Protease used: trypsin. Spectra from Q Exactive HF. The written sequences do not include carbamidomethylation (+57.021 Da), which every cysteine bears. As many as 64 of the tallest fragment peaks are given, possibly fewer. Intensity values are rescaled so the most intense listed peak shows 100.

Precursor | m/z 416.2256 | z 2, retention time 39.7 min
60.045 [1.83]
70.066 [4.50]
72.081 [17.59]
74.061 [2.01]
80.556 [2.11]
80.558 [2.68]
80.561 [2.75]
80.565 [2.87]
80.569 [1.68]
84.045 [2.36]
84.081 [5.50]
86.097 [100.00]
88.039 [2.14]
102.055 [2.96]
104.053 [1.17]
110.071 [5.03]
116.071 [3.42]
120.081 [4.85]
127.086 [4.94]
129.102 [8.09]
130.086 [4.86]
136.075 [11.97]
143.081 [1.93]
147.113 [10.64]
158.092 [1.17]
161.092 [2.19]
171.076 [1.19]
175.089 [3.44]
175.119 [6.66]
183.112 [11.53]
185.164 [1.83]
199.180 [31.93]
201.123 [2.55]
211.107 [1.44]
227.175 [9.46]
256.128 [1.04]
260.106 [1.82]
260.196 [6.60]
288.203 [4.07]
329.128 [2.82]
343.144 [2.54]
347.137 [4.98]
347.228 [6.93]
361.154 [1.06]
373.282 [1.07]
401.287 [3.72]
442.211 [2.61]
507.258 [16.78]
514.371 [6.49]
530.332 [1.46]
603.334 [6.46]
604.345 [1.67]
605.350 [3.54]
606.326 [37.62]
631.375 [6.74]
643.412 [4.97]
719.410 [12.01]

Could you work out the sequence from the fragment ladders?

The neutral mass calculated from the precursor m/z 416.2256 and charge 2+ is 830.437 Da.

y series (read from the C-terminus; start 19.018, water plus a proton):
y1 147.113: +128.095 = K
y2 260.196: +113.083 = L/I
y3 373.282: +113.086 = L/I
y5 603.334: +230.052 = a mass that would fit D + D
Subtracting the last y ion from MH+: 228.11 = perhaps D + L/I, or E + V, or M + P (order unknown)

These steps get as far as <228.11><230.052>LLK, leaving the gaps open. L is written for L/I.

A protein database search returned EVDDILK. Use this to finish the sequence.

Gap 228.11 -> EV (228.111)
Gap 230.052 -> DD (230.054)
The whole peptide comes to 830.439 Da, against 830.437 measured.

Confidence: highly likely
Peak annotations:
imm(L/I): 86.097
imm(V): 72.081
y1: 147.113
y1-H2O: 129.102
y2: 260.196
y5: 603.334
imm(K-NH3): 84.081
y1-NH3: 130.086
a1: 102.055
a2: 201.123
imm(E-H2O): 84.045
imm(D): 88.039
b2-H2O: 211.107
y3: 373.282